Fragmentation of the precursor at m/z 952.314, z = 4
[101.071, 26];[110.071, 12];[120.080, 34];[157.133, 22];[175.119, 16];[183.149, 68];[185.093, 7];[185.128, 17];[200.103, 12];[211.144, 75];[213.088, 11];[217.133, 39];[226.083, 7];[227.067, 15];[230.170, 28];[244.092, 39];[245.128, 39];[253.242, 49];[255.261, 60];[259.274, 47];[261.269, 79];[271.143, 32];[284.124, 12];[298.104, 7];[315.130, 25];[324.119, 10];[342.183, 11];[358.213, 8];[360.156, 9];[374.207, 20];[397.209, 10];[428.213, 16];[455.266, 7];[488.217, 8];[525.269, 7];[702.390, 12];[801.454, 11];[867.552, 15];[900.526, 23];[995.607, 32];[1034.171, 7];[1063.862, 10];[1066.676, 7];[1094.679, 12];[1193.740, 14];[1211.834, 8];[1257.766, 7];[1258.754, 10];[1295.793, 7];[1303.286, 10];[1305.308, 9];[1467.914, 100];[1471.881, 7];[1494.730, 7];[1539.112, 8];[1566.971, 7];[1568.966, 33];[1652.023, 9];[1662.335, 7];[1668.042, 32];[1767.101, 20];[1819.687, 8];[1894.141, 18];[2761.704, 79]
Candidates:
#1 LAQDPFPLYPGEILK[+229.1629]QVVTPLK[+229.1629]VVAANSALR, good, 90%
Modified residues: a TMT 6/10/11-plex tag on K15 and a TMT 6/10/11-plex tag on K22 | Chemical formula: C172[13C]8H295N41[15N]2O46 | Calculated mass: 3805.2275 Da | Intensity explained: 44% | Protein match: Major vault protein (MGAL_10B062589, A0A8B6C847) | Position in protein: 97-127 | Protein's organism: Mytilus galloprovincialis | Order taken from the database: L1-A2, Q3-D4, F6-Y9, P10-Q16, P20-L21, A25-L30
Fragment annotation:
[101.071, 26] immonium Q;[110.071, 12] unassigned;[120.080, 34] immonium F;[157.133, 22] a2;[175.119, 16] y1;[183.149, 68] unassigned;[185.093, 7] unassigned;[185.128, 17] b2;[200.103, 12] unassigned;[211.144, 75] unassigned;[213.088, 11] unassigned;[217.133, 39] unassigned;[226.083, 7] unassigned;[227.067, 15] unassigned;[230.170, 28] tag ion;[244.092, 39] unassigned;[245.128, 39] unassigned;[253.242, 49] unassigned;[255.261, 60] unassigned;[259.274, 47] unassigned;[261.269, 79] unassigned;[271.143, 32] unassigned;[284.124, 12] internal-PGE;[298.104, 7] unassigned;[315.130, 25] internal-AQD;[324.119, 10] unassigned;[342.183, 11] internal-PFP;[358.213, 8] internal-FPL;[360.156, 9] internal-DPF;[374.207, 20] internal-PLY;[397.209, 10] internal-PGEI;[428.213, 16] b4;[455.266, 7] internal-PFPL;[488.217, 8] internal-QDPF;[525.269, 7] b5;[702.390, 12] y7;[801.454, 11] y8;[867.552, 15] internal-PGEILK[+229.1629];[900.526, 23] y9;[995.607, 32] unassigned;[1034.171, 7] unassigned;[1063.862, 10] unassigned;[1066.676, 7] unassigned;[1094.679, 12] unassigned;[1193.740, 14] unassigned;[1211.834, 8] unassigned;[1257.766, 7] y10;[1258.754, 10] unassigned;[1295.793, 7] y20-17(2+);[1303.286, 10] unassigned;[1305.308, 9] unassigned;[1467.914, 100] y12;[1471.881, 7] unassigned;[1494.730, 7] unassigned;[1539.112, 8] unassigned;[1566.971, 7] unassigned;[1568.966, 33] y13;[1652.023, 9] unassigned;[1662.335, 7] unassigned;[1668.042, 32] y14;[1767.101, 20] y15;[1819.687, 8] unassigned;[1894.141, 18] unassigned;[2761.704, 79] y22

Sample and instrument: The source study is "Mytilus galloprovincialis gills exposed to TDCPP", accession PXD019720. The material is from Mytilus galloprovincialis. Sample conditions: run type: fraction series; material: gills; mixed conditions: control, solvent control (acetone) and TDCPP 10 µg/L at 7 and 28 days; extract: high pH reversed-phase peptide fraction; fraction: fraction 8. The protease here was trypsin. Acquisition was done on LTQ Orbitrap Elite.